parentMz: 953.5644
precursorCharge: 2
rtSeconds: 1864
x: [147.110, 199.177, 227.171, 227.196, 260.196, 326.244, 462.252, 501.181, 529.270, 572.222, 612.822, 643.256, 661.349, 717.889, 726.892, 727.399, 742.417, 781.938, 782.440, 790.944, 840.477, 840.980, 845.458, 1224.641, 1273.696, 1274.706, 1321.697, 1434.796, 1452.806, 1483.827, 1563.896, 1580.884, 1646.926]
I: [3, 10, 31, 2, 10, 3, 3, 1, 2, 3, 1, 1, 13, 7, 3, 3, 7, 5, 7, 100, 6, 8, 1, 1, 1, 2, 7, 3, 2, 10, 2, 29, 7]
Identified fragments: y1+ +K = 147.110, y2+ +L = 260.196, y4+ +SD = 462.252, y11+ = 1273.696, y13+ +PL = 1483.827, y13++ = 742.417, y14+ +P = 1580.884, y14++ = 790.944, y15++ +V = 840.477, b2+ +LL = 227.171, b3+ +V = 326.244, b15+ = 1646.926, y14-H2O++ = 781.938, y14-NH3++ = 782.440, a2+ = 199.177, y15++ M+1 = 840.980
Ranked matches:
  LLVPPLC[Carbamidomethyl]IRPSVVSDLK (0.90)
Chemical formula: C87H152N22O23S
Theoretical neutral mass: 1905.1121 Da
Mass error: +1.1 ppm
Bonds covered: 7 of 16
Neutral mass: 1905.114 Da
Order not fixed by the main ion series: P5-L6, C7-V13, S14-D15

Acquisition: The specimen is from Homo sapiens. Recorded for this sample: run type: fraction series; strain: Hep3B; material: cells; health: hepatocellular carcinoma; method: Q Exactive, data-dependent LC-MS/MS; fraction: fraction 21. Peptides were fragmented with HCD.